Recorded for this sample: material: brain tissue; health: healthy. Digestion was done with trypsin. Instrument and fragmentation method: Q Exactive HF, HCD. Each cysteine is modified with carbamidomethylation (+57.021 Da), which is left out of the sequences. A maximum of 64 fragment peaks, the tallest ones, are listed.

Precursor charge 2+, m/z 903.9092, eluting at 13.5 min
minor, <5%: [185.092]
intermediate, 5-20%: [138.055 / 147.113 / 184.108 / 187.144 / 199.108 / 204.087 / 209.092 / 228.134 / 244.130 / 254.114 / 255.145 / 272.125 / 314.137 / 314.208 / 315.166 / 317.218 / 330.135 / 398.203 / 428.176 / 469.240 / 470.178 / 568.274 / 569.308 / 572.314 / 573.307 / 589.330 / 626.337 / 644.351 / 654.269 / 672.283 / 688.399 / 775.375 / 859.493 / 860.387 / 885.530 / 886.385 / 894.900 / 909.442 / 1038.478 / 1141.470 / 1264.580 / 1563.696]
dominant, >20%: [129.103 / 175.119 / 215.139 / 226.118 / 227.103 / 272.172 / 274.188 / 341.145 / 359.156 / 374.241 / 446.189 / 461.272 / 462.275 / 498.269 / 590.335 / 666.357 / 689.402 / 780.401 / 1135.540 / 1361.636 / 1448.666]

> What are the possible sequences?
DKDSPEPEENPAPEPR - confident

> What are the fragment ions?
175.119 y1, 272.172 y2, 498.269 y4, 569.308 y5, 666.357 y6, 780.401 y7, 909.442 y8, 1038.478 y9, 1135.540 y10, 568.274 y10++, 1264.580 y11, 1361.636 y12, 1448.666 y13, 1563.696 y14, 244.130 b2, 359.156 b3, 446.189 b4, 672.283 b6, 1141.470 b10, 255.145 y2-NH3, 226.118 b2-H2O, 227.103 b2-NH3, 341.145 b3-H2O, 428.176 b4-H2O, 654.269 b6-H2O, 894.900 p-H2O++, 185.092 internal SP, 314.137 internal SPE

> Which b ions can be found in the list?
b2, b3, b4, b6 and b10.

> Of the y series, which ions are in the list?
y1, y2, y4, y5, y6, y7, y8, y9, y10, y11, y12, y13 and y14.

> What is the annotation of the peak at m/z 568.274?
Assignment for m/z 568.274: y10++, i.e. the last 10 residues (PEENPAPEPR), charge 2+.